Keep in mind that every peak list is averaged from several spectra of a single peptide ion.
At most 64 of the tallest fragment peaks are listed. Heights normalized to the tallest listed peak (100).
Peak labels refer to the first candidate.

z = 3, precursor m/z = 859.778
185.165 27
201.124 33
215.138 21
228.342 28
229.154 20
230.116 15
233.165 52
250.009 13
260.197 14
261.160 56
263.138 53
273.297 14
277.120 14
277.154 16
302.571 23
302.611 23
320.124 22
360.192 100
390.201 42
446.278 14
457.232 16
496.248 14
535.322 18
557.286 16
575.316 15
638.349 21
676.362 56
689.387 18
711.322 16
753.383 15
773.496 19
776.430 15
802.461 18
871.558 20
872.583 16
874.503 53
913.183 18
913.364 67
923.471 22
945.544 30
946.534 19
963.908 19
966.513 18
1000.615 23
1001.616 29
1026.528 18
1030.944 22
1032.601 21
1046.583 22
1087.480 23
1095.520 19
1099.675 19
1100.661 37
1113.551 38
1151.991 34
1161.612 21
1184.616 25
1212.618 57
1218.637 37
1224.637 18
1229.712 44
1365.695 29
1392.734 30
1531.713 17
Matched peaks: y2 +LK = 260.197; y3 +W = 446.278; y4 +E = 575.316; y5 +T = 676.362; y7 +VV = 874.503; y8 +A = 945.544; y9 +T = 1046.583; y10 +D = 1161.612; y11 +G = 1218.637; y12 +F = 1365.695; b9 = 1026.528; b10 +S = 1113.551; b10²⁺ = 557.286; b11 +V = 1212.618; b14 +FGD = 1531.713; b10-H2O = 1095.520; a2 = 201.124; a11 = 1184.616; int FGD = 320.124; y8+i = 946.534
Rank 1: LDLQN[Deamidated]GRIDSVFGDTAVVTEWLK
Estimated probability: 99%
Explained intensity: 32% | Residues whose order the peaks leave open: L1-D9, L22-K23

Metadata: Sample source (organism): Escherichia coli. Fragmentation used: HCD.